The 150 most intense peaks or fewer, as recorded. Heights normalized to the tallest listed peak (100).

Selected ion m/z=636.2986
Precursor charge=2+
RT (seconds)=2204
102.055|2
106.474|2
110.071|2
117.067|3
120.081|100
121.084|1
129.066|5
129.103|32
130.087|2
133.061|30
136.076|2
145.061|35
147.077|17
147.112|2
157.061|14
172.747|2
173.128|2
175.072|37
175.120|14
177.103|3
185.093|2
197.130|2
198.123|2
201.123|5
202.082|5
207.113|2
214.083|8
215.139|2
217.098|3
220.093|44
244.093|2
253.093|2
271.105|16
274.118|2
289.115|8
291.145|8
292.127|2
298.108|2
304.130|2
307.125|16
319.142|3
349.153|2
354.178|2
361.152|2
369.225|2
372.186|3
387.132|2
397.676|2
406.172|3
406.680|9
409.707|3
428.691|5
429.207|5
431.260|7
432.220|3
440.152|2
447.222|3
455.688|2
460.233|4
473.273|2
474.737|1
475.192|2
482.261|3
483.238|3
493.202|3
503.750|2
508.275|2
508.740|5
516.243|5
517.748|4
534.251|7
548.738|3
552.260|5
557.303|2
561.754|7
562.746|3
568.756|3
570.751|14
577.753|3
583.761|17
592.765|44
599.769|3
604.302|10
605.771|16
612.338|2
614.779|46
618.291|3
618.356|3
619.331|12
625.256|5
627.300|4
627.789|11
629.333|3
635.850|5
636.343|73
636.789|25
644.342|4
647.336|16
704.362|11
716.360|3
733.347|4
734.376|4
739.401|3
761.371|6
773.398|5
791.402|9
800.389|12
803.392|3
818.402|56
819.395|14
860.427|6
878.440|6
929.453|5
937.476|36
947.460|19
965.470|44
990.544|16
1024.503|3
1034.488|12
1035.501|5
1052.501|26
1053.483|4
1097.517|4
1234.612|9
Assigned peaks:
  133.061 y2
  220.093 y3
  307.125 y4
  625.256 y8
  1097.517 y13
  175.072 b2
  447.222 b5
  534.251 b6
  647.336 b7
  704.362 b8
  761.371 b9
  818.402 b10
  409.707 b10²⁺
  965.470 b11
  483.238 b11²⁺
  1052.501 b12
  202.082 y3-H2O
  289.115 y4-H2O
  493.202 y6-H2O
  157.061 b2-H2O
  244.093 b3-H2O
  372.186 b4-H2O
  429.207 b5-H2O
  516.243 b6-H2O
  629.333 b7-H2O
  800.389 b10-H2O
  947.460 b11-H2O
  1034.488 b12-H2O
  517.748 b12-H2O²⁺
  561.754 b13-NH3²⁺
  147.077 a2
  937.476 a11
  1024.503 a12
  627.300 precursor-H2O²⁺
  627.789 precursor-NH3²⁺
  117.067 int(GS-CO)
  145.061 int(GS)
  173.128 int(SL-CO)
  201.123 int(SL)
  274.118 int(GFS-H2O)
  292.127 int(GFS)
  319.142 int(GGGF)
  349.153 int(GGFS)
  120.081 immonium F
  121.084 immonium F M+1
Matches:
* SSSKGSLGGGFSSGG, probability 99%
PTMs: none
Formula: C51H82N16O22
Calculated mass: 1270.5790 Da
Precursor mass error: +2.9 ppm
Share of listed intensity explained: 53%
Bond coverage: 10 of 14
From protein: Keratin, type I cytoskeletal 10 (KRT10, P13645)
Position in protein: 37-51
Protein's organism: Homo sapiens
Order taken from the database: S3-G5

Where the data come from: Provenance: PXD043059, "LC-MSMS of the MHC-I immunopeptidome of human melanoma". Origin (species): Homo sapiens. Experimental condition: extract: MHC class I immunoprecipitated peptides. Sample preparation did not include digestion with a protease. Measured on orbitrap.